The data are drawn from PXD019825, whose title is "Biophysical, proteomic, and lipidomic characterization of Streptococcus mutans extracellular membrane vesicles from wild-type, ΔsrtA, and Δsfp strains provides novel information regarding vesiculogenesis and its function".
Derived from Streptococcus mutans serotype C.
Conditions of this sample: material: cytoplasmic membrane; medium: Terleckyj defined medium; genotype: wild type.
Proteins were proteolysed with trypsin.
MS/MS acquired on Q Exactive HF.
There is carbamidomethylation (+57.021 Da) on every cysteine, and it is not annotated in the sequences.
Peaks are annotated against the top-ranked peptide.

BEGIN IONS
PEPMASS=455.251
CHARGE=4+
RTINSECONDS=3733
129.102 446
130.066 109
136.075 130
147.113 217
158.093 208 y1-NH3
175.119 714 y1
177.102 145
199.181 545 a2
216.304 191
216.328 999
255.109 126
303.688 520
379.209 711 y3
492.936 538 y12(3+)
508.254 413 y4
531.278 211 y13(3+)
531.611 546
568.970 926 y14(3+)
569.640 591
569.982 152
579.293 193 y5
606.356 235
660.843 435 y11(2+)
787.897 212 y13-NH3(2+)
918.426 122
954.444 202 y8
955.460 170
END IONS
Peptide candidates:
  LIDRPIRPMFAEGFR [99%]
Calculated monoisotopic mass: 1816.9770 Da | Matched intensity: 53% | Cleavages seen: 9 of 14 | Protein: Polyribonucleotide nucleotidyltransferase (pnp, Q8DWB2) | Taxon: Streptococcus mutans | Observed mass: 1816.975 Da | Order not fixed by the main ion series: P5-R7, P8-F10, G13-F14